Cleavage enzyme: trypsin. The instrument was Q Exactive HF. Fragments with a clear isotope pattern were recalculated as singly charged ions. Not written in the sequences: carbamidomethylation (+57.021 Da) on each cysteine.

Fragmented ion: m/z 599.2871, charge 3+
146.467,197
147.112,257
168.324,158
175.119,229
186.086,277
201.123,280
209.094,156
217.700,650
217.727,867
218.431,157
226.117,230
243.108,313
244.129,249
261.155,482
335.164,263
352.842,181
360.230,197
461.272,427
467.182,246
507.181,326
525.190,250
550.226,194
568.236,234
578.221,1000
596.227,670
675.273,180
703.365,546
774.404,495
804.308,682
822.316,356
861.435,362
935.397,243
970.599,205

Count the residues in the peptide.
Peptide length = 16 residues.

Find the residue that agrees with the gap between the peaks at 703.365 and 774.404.
Subtraction gives 71.039, which matches the residue mass of alanine (A) (71.037).

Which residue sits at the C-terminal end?
That is lysine (K).

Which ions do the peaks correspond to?
- 147.112: y1
- 261.155: y2
- 360.230: y3
- 461.272: y4
- 703.365: y6
- 774.404: y7
- 861.435: y8
- 525.190: b4
- 596.227: b5
- 822.316: b7
- 935.397: b8
- 244.129: y2-NH3
- 507.181: b4-H2O
- 578.221: b5-H2O
- 675.273: b6-H2O
- 804.308: b7-H2O
- 186.086: int. AN
- 201.123: int. LS
- 243.108: int. NQ
- 467.182: int. EEHA

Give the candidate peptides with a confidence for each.
- EEEHAPELSANQTVNK	0.99